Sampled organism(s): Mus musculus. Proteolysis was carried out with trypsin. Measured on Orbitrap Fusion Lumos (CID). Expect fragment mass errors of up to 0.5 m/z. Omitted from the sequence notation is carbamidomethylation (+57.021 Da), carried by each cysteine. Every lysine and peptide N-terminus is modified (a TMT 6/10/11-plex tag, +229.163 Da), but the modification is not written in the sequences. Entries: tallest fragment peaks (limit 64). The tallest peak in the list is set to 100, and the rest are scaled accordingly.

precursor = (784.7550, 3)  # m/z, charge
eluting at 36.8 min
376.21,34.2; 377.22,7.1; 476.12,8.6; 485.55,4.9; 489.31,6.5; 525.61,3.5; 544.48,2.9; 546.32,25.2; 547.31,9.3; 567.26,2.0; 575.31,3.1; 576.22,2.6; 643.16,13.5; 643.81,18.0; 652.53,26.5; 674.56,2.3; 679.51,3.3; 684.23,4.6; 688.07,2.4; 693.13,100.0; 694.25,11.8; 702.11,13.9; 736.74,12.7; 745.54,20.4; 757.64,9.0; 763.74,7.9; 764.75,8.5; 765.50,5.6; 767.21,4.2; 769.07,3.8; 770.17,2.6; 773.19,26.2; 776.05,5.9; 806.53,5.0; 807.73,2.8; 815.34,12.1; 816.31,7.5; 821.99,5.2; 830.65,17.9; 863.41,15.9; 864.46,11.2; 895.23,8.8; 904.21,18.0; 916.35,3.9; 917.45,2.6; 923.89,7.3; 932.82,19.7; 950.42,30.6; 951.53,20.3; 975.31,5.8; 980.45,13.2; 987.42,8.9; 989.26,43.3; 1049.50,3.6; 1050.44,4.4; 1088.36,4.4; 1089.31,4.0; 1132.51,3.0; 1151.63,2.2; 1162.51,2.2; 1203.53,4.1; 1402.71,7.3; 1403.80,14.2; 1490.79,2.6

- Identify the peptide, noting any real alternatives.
  EGGADGVTATNTVSGLM[Oxidation]GLK [0.99]

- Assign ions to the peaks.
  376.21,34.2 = y1; 377.22,7.1 = y1 M+1; 476.12,8.6 = unassigned; 485.55,4.9 = unassigned; 489.31,6.5 = y2; 525.61,3.5 = unassigned; 544.48,2.9 = unassigned; 546.32,25.2 = y3; 547.31,9.3 = y3 M+1; 567.26,2.0 = unassigned; 575.31,3.1 = unassigned; 576.22,2.6 = unassigned; 643.16,13.5 = b12-H2O^2; 643.81,18.0 = unassigned; 652.53,26.5 = b12^2; 674.56,2.3 = unassigned; 679.51,3.3 = unassigned; 684.23,4.6 = unassigned; 688.07,2.4 = unassigned; 693.13,100.0 = b13-H2O^2 or y4; 694.25,11.8 = unassigned; 702.11,13.9 = b13^2; 736.74,12.7 = unassigned; 745.54,20.4 = b14^2; 757.64,9.0 = unassigned; 763.74,7.9 = unassigned; 764.75,8.5 = b15-H2O^2; 765.50,5.6 = unassigned; 767.21,4.2 = unassigned; 769.07,3.8 = unassigned; 770.17,2.6 = unassigned; 773.19,26.2 = unassigned; 776.05,5.9 = unassigned; 806.53,5.0 = y5; 807.73,2.8 = y5 M+1; 815.34,12.1 = b7; 816.31,7.5 = b7 M+1; 821.99,5.2 = unassigned; 830.65,17.9 = b16^2; 863.41,15.9 = y6; 864.46,11.2 = y6 M+1; 895.23,8.8 = unassigned; 904.21,18.0 = b17^2; 916.35,3.9 = b8; 917.45,2.6 = b8 M+1; 923.89,7.3 = unassigned; 932.82,19.7 = b18^2; 950.42,30.6 = y7; 951.53,20.3 = y7 M+1; 975.31,5.8 = unassigned; 980.45,13.2 = b19-H2O^2 or b19-NH3^2; 987.42,8.9 = b9; 989.26,43.3 = b19^2; 1049.50,3.6 = y8; 1050.44,4.4 = unassigned; 1088.36,4.4 = b10; 1089.31,4.0 = unassigned; 1132.51,3.0 = y9-H2O; 1151.63,2.2 = unassigned; 1162.51,2.2 = unassigned; 1203.53,4.1 = unassigned; 1402.71,7.3 = b13; 1403.80,14.2 = unassigned; 1490.79,2.6 = unassigned

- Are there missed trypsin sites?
  Zero.

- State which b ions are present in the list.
  b7, b8, b9, b10, b12, b13, b14, b16, b17, b18 and b19.

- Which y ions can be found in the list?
  y1, y2, y3, y5, y6, y7 and y8.